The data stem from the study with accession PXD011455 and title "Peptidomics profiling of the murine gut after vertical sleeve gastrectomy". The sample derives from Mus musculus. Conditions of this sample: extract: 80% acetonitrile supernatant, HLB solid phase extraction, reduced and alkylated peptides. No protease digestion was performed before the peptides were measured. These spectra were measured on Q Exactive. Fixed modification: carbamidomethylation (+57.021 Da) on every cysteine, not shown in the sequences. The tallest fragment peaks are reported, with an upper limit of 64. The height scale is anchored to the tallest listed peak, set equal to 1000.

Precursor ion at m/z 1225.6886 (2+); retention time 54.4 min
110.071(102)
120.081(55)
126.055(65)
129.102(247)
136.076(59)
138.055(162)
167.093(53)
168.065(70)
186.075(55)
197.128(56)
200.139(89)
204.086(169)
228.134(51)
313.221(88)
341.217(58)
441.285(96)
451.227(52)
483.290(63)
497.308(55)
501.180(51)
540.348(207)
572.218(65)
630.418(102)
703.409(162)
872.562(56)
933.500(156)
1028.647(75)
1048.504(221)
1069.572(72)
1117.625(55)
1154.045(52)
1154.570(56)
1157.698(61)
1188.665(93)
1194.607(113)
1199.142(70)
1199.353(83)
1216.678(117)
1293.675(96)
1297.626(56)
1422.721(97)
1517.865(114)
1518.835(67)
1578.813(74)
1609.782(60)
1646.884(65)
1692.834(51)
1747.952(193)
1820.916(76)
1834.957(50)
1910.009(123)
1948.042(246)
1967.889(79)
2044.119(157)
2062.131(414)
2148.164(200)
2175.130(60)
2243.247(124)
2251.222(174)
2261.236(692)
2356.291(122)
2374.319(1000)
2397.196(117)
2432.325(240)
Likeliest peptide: AKLGAVYTEGGFVEGVNKKLSLLG
Match confidence: 99%
PTMs: none
Theoretical neutral mass: 2449.3581 Da
Protein: Bile salt-activated lipase (Cel, Q64285)
Residues: 21-44
Residues the ladder does not order: A1-K2, G4-A5, G10-F12, G15-V16, K19-L20, S21-G24
Labelled peaks: 630.418 (y6), 872.562 (y8), 1028.647 (y10), 1157.698 (y11), 1517.865 (y15), 1646.884 (y16), 1747.952 (y17), 1069.572 (y21++), 2251.222 (y22), 200.139 (b2), 313.221 (b3), 441.285 (b5), 540.348 (b6), 703.409 (b7), 933.500 (b9), 1194.607 (b12), 1293.675 (b13), 1422.721 (b14), 1578.813 (b16), 1692.834 (b17), 2062.131 (b20), 2044.119 (b20-H2O), 1216.678 (precursor-H2O++), 228.134 (GAV internal), 341.217 (LGAV internal), 120.081 (F immonium), 136.076 (Y immonium)